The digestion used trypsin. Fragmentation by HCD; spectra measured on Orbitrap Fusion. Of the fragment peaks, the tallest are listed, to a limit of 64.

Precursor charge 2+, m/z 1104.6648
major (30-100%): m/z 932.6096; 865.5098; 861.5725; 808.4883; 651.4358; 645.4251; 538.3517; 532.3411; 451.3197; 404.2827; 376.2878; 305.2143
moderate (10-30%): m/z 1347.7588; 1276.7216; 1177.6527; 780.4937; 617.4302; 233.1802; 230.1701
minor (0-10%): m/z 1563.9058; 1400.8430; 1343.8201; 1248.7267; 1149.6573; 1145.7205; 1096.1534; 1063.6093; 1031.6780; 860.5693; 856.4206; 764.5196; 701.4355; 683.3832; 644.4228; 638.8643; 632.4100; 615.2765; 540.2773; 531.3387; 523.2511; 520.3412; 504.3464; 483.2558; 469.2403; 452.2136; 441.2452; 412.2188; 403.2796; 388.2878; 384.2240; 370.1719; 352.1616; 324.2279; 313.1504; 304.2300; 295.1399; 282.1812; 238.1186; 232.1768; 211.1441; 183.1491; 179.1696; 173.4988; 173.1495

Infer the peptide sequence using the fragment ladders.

A precursor at m/z 1104.6648 with charge 2+ means a neutral mass of 2207.315 Da.

With water plus a proton (19.018) as the starting point, the y ladder from the C-terminus reads:
y1 451.3197: +432.3019 = K(+304.21)
y2 538.3517: +87.0320 = S
y3 651.4358: +113.0841 = L/I
y4 764.5196: +113.0838 = L/I
y5 861.5725: +97.0529 = P
y6 932.6096: +71.0371 = A
y7 1031.6780: +99.0684 = V
y8 1145.7205: +114.0425 = N
y10 1343.8201: +198.0996 = a mass that would fit P + T
y11 1400.8430: +57.0229 = G
y12 1563.9058: +163.0628 = Y
Subtract the last y ion from the whole peptide (MH+): 644.42 = a gap that this step does not resolve

Starting from a proton (1.007), the b series reads from the N-terminus:
b1 404.2827: +403.2754 = V with the terminal +304.21
b2 532.3411: +128.0584 = Q
b3 645.4251: +113.0840 = L/I
b4 808.4883: +163.0632 = Y
b5 865.5098: +57.0215 = G
b7 1063.6093: +198.0995 = a mass that would fit P + T
b8 1177.6527: +114.0434 = N
b9 1276.7216: +99.0689 = V
b10 1347.7588: +71.0372 = A

The steps fix (+304.21)-VQLYG(198.0995 Da)NVAPLLSK(+304.21), where a mass stands for residues that they leave open. Mass does not tell L from I, so L stands for either.

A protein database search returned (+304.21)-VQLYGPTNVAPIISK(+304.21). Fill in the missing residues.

PT weighs 198.100, for the gap of 198.0995.
Whole peptide: calculated 2207.317 Da, measured 2207.315.

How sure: 99%
Fragment ions: {"183.1491": "internal-PI-CO", "211.1441": "internal-PI", "282.1812": "internal-API", "295.1399": "internal-PTN-H2O", "305.2143": "intact tag", "313.1504": "internal-PTN", "324.2279": "internal-PII", "370.1719": "internal-GPTN", "376.2878": "a1", "404.2827": "b1", "412.2188": "internal-PTNV", "451.3197": "y1", "483.2558": "internal-PTNVA", "504.3464": "a2", "520.3412": "y2-H2O", "532.3411": "b2", "538.3517": "y2", "617.4302": "a3", "645.4251": "b3", "651.4358": "y3", "764.5196": "y4", "780.4937": "a4", "808.4883": "b4", "861.5725": "y5", "865.5098": "b5", "932.6096": "y6", "1031.6780": "y7", "1063.6093": "b7", "1096.1534": "precursor-NH3^2+", "1145.7205": "y8", "1149.6573": "a8", "1177.6527": "b8", "1248.7267": "a9", "1276.7216": "b9", "1343.8201": "y10", "1347.7588": "b10", "1400.8430": "y11", "1563.9058": "y12"}